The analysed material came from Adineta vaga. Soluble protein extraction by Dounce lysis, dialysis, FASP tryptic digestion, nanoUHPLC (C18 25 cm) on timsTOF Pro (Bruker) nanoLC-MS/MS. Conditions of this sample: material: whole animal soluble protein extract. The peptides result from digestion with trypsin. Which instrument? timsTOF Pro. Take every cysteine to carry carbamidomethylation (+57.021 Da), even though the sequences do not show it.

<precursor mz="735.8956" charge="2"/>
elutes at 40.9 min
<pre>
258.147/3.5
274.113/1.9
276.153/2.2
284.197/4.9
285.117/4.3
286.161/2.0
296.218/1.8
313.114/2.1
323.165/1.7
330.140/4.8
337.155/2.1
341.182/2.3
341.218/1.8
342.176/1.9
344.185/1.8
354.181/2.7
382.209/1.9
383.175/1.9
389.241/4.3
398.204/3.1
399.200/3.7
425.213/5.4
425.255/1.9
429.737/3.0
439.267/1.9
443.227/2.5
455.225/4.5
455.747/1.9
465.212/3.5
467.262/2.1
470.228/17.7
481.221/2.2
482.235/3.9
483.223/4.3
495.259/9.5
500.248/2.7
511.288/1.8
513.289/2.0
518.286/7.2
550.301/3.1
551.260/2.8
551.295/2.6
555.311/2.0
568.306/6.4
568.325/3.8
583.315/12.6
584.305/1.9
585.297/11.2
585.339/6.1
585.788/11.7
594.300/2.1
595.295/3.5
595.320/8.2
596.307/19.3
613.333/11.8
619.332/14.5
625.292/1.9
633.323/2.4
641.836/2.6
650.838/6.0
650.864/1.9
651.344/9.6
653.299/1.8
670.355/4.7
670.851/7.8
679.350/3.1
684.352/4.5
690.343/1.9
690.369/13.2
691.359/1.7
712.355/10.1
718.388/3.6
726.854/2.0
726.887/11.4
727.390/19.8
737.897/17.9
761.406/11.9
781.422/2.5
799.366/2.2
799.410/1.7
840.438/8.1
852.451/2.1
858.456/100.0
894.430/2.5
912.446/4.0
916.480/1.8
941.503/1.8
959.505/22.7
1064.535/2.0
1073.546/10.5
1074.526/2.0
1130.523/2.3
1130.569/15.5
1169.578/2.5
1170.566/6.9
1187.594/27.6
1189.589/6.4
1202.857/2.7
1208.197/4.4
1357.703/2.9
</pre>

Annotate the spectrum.
276.153 is y2; 389.241 is y3; 518.286 is y4; 761.406 is y7; 858.456 is y8; 429.737 is y8++; 959.505 is y9; 1073.546 is y10; 1130.569 is y11; 1187.594 is y12; 594.300 is y12++; 650.838 is y13++; 1357.703 is y14; 679.350 is y14++; 284.197 is b3; 341.218 is b4; 613.333 is b7; 258.147 is y2-H2O; 840.438 is y8-H2O; 941.503 is y9-H2O; 1169.578 is y12-H2O; 1170.566 is y12-NH3; 585.297 is y12-H2O++; 585.788 is y12-NH3++; 641.836 is y13-H2O++; 670.355 is y14-H2O++; 495.259 is b6-NH3; 595.320 is b7-H2O; 596.307 is b7-NH3; 1064.535 is b12-H2O; 585.339 is a7; 726.887 is precursor-H2O++; 727.390 is precursor-NH3++; 330.140 is int. GGNT; 341.182 is int. PTAA; 342.176 is int. IGGN; 470.228 is int. PTAAE

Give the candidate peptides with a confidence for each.
IGIGGNTPTAAEIEK (very strong, 98%)

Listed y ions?
y2, y3, y4, y7, y8, y9, y10, y11, y12, y13 and y14.

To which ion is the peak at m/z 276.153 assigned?
m/z 276.153 is y2: the last 2 residues (EK), charge 1+.